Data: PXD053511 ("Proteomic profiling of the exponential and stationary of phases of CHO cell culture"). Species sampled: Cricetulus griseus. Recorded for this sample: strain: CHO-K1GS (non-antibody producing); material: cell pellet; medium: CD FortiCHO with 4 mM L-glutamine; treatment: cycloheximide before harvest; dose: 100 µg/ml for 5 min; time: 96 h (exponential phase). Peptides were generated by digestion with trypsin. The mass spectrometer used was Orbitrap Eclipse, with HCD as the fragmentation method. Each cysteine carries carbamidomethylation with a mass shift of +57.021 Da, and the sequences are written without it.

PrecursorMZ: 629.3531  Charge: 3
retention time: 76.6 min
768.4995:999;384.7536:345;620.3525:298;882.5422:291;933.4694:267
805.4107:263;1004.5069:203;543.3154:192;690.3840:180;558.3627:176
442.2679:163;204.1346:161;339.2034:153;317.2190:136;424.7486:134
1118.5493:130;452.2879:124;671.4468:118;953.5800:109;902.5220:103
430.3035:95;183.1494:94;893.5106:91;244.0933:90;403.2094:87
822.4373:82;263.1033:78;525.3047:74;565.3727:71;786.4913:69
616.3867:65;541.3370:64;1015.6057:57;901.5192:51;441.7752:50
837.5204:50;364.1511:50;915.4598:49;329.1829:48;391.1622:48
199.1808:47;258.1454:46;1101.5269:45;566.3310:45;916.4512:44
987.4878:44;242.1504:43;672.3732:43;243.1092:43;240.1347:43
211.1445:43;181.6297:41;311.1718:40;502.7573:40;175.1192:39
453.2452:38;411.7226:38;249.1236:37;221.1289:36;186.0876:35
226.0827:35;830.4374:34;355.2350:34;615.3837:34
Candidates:
#1 KEALTFDQANPIQILGK (confidence 99%)
Theoretical neutral mass: 1885.0309 Da
Protein: Phospholipase A-2-activating protein (Plaa, G3HH63)
Protein positions: 538-554
Measured neutral mass: 1885.037 Da
Order taken from the database: K1-E2, G16-K17
Fragment assignments: int. PI-28 = 183.1494, int. AN = 186.0876, y2 = 204.1346, int. PI = 211.1445, int. TF-28 = 221.1289, b2-18 = 240.1347, int. IQ = 242.1504, int. DQ = 244.0933, int. TF = 249.1236, b2 = 258.1454, int. FD = 263.1033, b3-18 = 311.1718, y3 = 317.2190, b3 = 329.1829, int. PIQ = 339.2034, int. IQI = 355.2350, int. TFD = 364.1511, y7^2+ = 384.7536, int. FDQ = 391.1622, b7^2+ = 403.2094, y4 = 430.3035, y8^2+ = 441.7752, b4 = 442.2679, int. PIQI = 452.2879, int. NPIQ = 453.2452, b9^2+ = 502.7573, b5-18 = 525.3047, y5-17 = 541.3370, b5 = 543.3154, y5 = 558.3627, int. PIQIL = 565.3727, y6 = 671.4468, y12^2+ = 672.3732, b6 = 690.3840, y7 = 768.4995, b7 = 805.4107, y8 = 882.5422, b8-18 = 915.4598, b8-17 = 916.4512, b8 = 933.4694, y9 = 953.5800, b9-17 = 987.4878, b9 = 1004.5069, b10-17 = 1101.5269, b10 = 1118.5493